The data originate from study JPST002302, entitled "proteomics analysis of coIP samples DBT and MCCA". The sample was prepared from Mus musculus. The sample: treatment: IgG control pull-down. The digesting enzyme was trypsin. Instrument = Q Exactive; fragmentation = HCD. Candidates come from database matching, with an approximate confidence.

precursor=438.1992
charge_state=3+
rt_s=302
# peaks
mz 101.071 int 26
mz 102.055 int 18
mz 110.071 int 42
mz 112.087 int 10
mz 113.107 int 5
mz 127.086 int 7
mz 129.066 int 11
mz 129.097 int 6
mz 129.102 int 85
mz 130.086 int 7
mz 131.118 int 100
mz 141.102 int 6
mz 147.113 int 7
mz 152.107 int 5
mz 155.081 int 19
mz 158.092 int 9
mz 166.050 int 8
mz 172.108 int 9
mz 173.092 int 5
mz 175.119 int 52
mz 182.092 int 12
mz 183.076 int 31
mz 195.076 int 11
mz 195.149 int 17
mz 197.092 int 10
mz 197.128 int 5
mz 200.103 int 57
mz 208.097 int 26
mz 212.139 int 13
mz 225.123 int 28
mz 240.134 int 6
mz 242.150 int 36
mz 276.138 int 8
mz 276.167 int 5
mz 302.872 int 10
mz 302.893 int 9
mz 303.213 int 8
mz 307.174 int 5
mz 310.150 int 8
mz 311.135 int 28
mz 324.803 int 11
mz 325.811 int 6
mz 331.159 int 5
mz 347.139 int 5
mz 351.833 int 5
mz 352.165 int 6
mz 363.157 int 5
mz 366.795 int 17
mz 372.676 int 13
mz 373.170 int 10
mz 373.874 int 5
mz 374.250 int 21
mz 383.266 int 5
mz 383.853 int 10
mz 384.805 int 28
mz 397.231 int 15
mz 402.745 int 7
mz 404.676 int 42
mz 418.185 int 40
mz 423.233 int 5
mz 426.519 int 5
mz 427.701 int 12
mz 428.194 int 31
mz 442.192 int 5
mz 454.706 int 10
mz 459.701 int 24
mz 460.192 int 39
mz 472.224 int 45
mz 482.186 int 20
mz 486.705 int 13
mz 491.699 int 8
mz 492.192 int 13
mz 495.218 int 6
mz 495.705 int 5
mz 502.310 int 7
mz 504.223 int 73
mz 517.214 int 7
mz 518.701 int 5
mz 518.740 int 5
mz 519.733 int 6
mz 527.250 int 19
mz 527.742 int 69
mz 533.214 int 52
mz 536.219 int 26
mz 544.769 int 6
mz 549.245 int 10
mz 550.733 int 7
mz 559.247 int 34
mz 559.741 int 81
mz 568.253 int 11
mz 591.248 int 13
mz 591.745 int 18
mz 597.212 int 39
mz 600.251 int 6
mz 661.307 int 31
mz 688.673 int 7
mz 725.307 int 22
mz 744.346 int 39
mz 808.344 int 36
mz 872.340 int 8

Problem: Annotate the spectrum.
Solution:
y1 175.119
y3 482.186
y4 597.212
y5 725.307
y5^2 363.157
y6 872.340
y8^2 536.219
y9^2 600.251
b2 242.150
y1-17 158.092
y3-64 418.185
y4-64 533.214
y5-64 661.307
y5-64^2 331.159
y6-64 808.344
y7-18^2 491.699
y7-17^2 492.192
y8-64^2 504.223
y9-64^2 568.253
y9-18^2 591.248
b2-17 225.123
b4-18 423.233
Q immonium 101.071
R-17 immonium 112.087
y9-18^2 M+1 591.745

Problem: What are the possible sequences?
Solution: LQAQM[Oxidation]KDC[Carbamidomethyl]M[Oxidation]R (99%)

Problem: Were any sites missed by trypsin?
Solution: The count is 1, after K6.

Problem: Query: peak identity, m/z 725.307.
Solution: m/z 725.307 represents y5, namely the last 5 residues (KDCMR), charge 1+.